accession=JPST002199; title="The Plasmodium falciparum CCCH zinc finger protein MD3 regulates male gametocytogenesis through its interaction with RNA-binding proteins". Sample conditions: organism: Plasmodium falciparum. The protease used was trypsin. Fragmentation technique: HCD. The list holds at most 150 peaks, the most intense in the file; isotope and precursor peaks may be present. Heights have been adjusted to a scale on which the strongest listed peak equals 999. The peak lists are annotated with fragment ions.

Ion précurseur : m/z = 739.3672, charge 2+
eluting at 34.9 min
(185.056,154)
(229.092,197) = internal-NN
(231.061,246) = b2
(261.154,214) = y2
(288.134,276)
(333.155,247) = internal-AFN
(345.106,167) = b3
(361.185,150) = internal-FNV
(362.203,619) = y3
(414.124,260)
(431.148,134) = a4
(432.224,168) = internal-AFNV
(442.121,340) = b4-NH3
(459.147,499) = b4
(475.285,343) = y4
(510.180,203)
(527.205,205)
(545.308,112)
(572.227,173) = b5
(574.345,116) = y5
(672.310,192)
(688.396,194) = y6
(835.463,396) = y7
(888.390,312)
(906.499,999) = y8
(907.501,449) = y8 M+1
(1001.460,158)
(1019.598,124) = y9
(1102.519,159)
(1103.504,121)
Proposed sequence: DDNNIAFNVLTNK
Confidence in the match: high, 99%
Error: -0.7 ppm
Backbone bonds with an ion: 10 of 12
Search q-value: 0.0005